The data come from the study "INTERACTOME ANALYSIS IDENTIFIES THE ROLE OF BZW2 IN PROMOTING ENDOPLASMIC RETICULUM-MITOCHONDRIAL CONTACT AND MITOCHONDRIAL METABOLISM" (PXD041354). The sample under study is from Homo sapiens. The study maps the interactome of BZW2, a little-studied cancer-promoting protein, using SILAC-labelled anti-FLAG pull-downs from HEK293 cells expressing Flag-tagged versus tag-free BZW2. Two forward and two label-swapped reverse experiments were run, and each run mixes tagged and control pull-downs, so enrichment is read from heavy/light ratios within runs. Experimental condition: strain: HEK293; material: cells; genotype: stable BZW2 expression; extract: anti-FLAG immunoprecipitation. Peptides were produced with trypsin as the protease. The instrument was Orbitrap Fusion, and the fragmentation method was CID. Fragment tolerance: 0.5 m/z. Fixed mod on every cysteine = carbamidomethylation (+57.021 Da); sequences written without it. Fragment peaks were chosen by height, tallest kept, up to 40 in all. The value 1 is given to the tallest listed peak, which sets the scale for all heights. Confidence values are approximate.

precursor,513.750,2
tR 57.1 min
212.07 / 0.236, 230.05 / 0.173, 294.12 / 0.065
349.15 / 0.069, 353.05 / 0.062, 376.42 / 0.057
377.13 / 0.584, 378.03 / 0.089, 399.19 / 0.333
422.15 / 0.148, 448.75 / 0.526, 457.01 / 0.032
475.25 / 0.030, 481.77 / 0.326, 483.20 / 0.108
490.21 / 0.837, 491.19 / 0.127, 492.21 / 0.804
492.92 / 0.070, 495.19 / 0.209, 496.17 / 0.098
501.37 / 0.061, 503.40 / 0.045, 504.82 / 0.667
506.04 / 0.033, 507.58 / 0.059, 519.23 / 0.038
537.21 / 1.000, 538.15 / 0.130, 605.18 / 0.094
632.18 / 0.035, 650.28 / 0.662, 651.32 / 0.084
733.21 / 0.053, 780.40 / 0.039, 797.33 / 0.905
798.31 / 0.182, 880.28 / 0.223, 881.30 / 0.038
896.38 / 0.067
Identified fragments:
  294.12 y2 +M(ox)K
  422.15 y3 +Q
  537.21 y4 +D
  650.28 y5 +L
  797.33 y6 +F
  399.19 y6²⁺
  896.38 y7 +V
  448.75 y7²⁺
  230.05 b2 +(carb)-SV
  377.13 b3 +F
  490.21 b4 +L
  605.18 b5 +D
  733.21 b6 +Q
  880.28 b7 +M(ox)
  519.23 y4-H2O
  632.18 y5-H2O
  780.40 y6-NH3
  212.07 b2-H2O
  349.15 a3
  504.82 p-H2O²⁺
  378.03 b3 iso1
  491.19 b4 iso1
  538.15 y4 iso1
  651.32 y5 iso1
  798.31 y6 iso1
  881.30 b7 iso1
Assignment: (carb)-SVFLDQM(ox)K
Conf.: 90%
PTMs: carbamylation on the N-terminus and oxidation on M7; Elemental formula: C44H71N11O15S; Intensity explained: 79%; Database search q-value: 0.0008; Protein: eIF5-mimic protein 1 (BZW2, Q9Y6E2); Measured neutral mass: 1025.485 Da; Residues the ladder does not order: none